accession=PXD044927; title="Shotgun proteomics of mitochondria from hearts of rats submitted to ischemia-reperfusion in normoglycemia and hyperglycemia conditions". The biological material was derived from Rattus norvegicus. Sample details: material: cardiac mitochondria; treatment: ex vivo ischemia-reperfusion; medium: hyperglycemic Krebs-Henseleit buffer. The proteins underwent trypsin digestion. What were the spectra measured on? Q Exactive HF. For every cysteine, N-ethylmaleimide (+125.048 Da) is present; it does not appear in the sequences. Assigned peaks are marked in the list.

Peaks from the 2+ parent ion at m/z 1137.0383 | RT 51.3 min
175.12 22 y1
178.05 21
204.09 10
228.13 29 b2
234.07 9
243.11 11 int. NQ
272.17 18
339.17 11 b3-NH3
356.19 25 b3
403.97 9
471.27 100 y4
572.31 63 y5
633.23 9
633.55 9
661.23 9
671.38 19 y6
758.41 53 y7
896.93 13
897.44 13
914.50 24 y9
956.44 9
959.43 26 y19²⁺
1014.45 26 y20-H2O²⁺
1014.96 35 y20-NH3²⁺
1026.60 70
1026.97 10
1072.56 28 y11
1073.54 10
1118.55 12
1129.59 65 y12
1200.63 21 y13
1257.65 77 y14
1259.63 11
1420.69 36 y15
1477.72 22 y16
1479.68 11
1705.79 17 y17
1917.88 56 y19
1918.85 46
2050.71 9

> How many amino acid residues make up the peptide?
Residue count: 22.

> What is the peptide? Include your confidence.
LNQPDCGYGAGGTGVSVTPAQR - firm

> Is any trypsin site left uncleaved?
The peptide contains none.